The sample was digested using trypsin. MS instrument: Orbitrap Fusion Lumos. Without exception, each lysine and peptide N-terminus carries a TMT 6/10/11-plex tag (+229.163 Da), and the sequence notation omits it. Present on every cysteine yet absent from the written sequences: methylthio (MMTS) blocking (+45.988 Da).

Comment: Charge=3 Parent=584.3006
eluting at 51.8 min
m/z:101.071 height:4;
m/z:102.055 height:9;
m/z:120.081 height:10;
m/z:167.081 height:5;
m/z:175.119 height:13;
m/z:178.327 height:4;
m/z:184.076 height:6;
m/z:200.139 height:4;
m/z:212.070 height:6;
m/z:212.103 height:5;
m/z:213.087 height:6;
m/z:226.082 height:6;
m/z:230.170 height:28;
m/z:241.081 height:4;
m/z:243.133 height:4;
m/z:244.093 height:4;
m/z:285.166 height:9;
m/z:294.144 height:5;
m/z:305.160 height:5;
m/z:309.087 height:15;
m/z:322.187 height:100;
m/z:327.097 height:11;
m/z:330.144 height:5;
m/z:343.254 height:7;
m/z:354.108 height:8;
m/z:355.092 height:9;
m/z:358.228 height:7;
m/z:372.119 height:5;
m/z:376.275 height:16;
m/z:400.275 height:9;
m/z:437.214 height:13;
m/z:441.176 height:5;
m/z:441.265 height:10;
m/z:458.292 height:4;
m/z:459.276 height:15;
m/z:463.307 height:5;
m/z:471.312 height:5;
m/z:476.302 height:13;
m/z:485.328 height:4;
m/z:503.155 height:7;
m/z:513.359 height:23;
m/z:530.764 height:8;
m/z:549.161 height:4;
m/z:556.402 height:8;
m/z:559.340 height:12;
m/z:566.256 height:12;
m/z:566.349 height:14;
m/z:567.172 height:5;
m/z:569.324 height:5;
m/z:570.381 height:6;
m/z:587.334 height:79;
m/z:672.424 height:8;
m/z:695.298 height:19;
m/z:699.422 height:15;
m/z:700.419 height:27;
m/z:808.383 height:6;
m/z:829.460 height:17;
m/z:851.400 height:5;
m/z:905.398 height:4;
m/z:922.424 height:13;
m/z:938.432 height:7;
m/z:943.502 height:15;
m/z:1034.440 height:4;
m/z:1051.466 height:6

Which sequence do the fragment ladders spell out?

The precursor ion (m/z 584.3006, charge 3+) has a neutral mass of 1749.880 Da.

y series, C-terminal end first, starting from the mass of water plus a proton (19.018):
y1 175.119: +156.101 = R
y2 322.187: +147.068 = F
y3 437.214: +115.027 = D
y4 566.256: +129.042 = E
y5 695.298: +129.042 = E
y6 808.383: +113.085 = L/I
y7 922.424: +114.041 = N
y8 1051.466: +129.042 = E
Last y ion to MH+: 699.42 = a stretch of undetermined residues

b series, N-terminal end first, starting from the mass of a proton (1.007):
b? 358.228: +357.221 = a mass that would fit Q, or A + G, after taking off the terminal +229.16
b? 459.276: +101.048 = T
b? 587.334: +128.058 = Q
b? 700.419: +113.085 = L/I
b? 829.460: +129.041 = E
b? 943.502: +114.042 = N

The steps fix [357.221 Da]TQLENLEEDFR, where a mass stands for residues that they leave open. Read L as L or I.

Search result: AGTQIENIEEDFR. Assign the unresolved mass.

Gap 357.221 -> (+229.16)-AG (357.222)
The whole peptide comes to 1749.874 Da, against 1749.880 measured.

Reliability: 99%
Interpreted peaks:
Q immonium	101.071
E immonium	102.055
F immonium	120.081
y1	175.119
internal EN-H2O	226.082
intact tag	230.170
internal IE	243.133
internal EN	244.093
y2-NH3	305.160
y2	322.187
b2	358.228
y3	437.214
b3-H2O	441.265
b3	459.276
a4	559.340
y4	566.256
b4-H2O	569.324
b4	587.334
a5	672.424
y5	695.298
b5	700.419
y6	808.383
b6	829.460
y7-NH3	905.398
y7	922.424
b7	943.502
y8-NH3	1034.440
y8	1051.466